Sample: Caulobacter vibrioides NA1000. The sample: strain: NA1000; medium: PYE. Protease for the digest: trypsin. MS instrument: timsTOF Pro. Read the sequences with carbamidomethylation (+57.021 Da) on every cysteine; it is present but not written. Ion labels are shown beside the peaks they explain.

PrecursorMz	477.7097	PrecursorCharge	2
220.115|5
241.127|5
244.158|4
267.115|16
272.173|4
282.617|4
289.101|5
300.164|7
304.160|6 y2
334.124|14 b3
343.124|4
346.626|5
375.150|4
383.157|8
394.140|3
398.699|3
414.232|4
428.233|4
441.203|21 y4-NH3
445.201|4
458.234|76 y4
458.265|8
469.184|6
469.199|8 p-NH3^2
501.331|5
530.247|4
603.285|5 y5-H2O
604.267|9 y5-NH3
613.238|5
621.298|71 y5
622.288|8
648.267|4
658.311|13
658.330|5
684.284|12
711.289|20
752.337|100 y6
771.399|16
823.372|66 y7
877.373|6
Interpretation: MAMYPGER
Confidence: confident
Close rivals: none in contention
Molecular formula: C40H63N11O12S2; Precursor error: -5.3 ppm; Bond coverage: 5 of 7; From protein: Xaa-pro dipeptidyl-peptidase (CCNA_02237, A0A0H3CBJ5); Position in protein: 703-710; Neutral mass: 953.405 Da; Cleavage: one end was not made by the enzyme